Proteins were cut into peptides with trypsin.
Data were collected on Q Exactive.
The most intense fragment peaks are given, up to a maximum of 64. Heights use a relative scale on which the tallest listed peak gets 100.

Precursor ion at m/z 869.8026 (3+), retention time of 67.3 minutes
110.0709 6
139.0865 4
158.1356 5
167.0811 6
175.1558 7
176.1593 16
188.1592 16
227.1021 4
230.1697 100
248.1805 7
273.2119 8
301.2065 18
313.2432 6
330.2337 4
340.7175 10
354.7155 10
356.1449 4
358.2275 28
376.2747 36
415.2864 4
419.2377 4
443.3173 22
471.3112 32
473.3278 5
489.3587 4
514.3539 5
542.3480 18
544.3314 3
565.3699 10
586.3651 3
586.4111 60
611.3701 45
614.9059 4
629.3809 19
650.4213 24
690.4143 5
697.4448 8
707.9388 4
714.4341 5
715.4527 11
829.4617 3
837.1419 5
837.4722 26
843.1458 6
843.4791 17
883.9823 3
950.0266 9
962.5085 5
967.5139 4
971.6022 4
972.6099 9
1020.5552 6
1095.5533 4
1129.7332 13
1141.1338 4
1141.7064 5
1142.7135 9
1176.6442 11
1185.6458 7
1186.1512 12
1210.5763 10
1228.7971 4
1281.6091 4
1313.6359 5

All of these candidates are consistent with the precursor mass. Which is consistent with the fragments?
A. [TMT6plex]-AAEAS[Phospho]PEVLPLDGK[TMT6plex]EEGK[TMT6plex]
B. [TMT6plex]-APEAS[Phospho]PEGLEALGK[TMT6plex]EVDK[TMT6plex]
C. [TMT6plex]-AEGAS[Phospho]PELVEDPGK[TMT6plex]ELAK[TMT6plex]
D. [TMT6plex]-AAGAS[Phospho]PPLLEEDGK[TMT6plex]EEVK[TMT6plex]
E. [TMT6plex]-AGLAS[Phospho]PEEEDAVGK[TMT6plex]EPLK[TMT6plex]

Option E, [TMT6plex]-AGLAS[Phospho]PEEEDAVGK[TMT6plex]EPLK[TMT6plex].

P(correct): 99%
Fragment matches:
230.1697 → intact tag
586.4111 → y(3)
611.3701 → b(5)-H3PO4
376.2747 → y(1)
471.3112 → b(3)
358.2275 → b(2)
837.4722 → b(7)-H3PO4
650.4213 → y(8) 2+
443.3173 → a(3)
542.3480 → b(4)
301.2065 → b(1)
1129.7332 → y(6)
715.4527 → y(4)
1210.5763 → b(10)-H3PO4
565.3699 → y(6) 2+
950.0266 → y(13) 2+
273.2119 → a(1)
697.4448 → y(4)-H2O
514.3539 → a(4)
837.1419 → parent-H3PO4 3+
962.5085 → b(15)-H3PO4 2+
227.1021 → int. PE
1281.6091 → b(11)-H3PO4
489.3587 → y(2)
356.1449 → int. PEE
707.9388 → y(9) 2+
1095.5533 → b(9)-H3PO4
1228.7971 → y(7)
415.2864 → int. GK[TMT6plex]
614.9059 → y(7) 2+
330.2337 → a(2)
544.3314 → int. GK[TMT6plex]E